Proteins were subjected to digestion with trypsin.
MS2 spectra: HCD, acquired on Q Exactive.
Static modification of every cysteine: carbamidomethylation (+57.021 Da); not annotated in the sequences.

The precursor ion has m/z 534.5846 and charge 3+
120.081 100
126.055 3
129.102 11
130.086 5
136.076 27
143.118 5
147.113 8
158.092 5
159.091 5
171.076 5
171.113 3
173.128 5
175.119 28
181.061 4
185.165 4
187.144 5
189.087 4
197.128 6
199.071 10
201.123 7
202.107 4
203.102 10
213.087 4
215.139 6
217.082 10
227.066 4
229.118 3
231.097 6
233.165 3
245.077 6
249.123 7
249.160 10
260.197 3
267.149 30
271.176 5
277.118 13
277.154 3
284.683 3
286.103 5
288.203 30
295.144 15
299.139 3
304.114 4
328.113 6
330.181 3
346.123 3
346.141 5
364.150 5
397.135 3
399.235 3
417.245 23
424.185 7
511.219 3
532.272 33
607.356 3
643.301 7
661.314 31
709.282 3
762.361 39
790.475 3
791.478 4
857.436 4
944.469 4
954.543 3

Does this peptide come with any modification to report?
Nope.

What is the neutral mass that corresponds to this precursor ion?
1600.732 Da, the result of (m/z minus 1.00728) times 3.

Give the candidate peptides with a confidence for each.
FFESESLTEDELR
Confidence: 99%
Other possibilities: -

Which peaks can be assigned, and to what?
immonium F	120.081
y1-NH3	158.092
int SL-CO	173.128
y1	175.119
int LT-CO	187.144
int ES-CO	189.087
int LT-H2O	197.128
int ES-H2O	199.071
int SL	201.123
int TE-CO	203.102
int TE-H2O	213.087
int LT	215.139
int ES	217.082
int ED-H2O	227.066
int TE	231.097
int ED	245.077
int FE-CO	249.123
a2	267.149
y2-NH3	271.176
int FE	277.118
int SES-H2O	286.103
y2	288.203
b2	295.144
int SES	304.114
int ESE-H2O	328.113
int ESE	346.123
int FES-H2O	346.141
int FES	364.150
y3-H2O	399.235
y3	417.245
b3	424.185
b4	511.219
y4	532.272
y5-H2O	643.301
y5	661.314
b6-H2O	709.282
y6	762.361
y7-H2O	857.436
y8-H2O	944.469

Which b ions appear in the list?
b2, b3 and b4.